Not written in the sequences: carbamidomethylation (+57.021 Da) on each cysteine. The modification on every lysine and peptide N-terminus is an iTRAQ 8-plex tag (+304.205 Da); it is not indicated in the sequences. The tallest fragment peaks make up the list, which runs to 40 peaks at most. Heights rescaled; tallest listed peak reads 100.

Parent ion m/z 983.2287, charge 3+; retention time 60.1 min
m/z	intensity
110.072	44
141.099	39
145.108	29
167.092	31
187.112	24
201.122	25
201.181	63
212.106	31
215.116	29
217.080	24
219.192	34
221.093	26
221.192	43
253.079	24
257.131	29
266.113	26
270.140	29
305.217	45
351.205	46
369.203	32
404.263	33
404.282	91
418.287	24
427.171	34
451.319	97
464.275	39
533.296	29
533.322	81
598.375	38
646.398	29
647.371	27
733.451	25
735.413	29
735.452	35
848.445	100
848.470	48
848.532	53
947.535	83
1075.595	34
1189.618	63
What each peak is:
mz,ion
451.319,y1 +K
598.375,y2 +F
735.452,y3 +H
848.532,y4 +L
404.282,b1 +V
533.322,b2 +E
646.398,b3 +L
733.451,b4 +S
848.470,b5 +D
947.535,b6 +V
1075.595,b7 +Q
1189.618,b8 +N
201.122,internal LS
217.080,internal SE
110.072,imm. H
Best hit: VELSDVQNPAISISENVLHFK
Reliability: 99%
Lower-ranked matches: nothing close
Elemental formula: C118[13C]14H215N33[15N]2O40 | Theoretical neutral mass: 2946.6276 Da | Precursor error: +12.4 ppm | Share of listed intensity explained: 46% | Bond coverage: 12 of 20 | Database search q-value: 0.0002 | Protein: Very-long-chain (3R)-3-hydroxyacyl-CoA dehydratase (Hacd3, A6J5D7) | Taxon: Rattus norvegicus | Stretches of unproven order: P9-V17

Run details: The biological source of the sample is Rattus norvegicus. Sample conditions: strain: Sprague-Dawley; material: whole brain tissue; time: 24 h after surgery; mixed groups: cecal ligation and puncture sepsis and sham surgery. Peptides were produced with trypsin as the protease. Instrument used: TripleTOF 5600.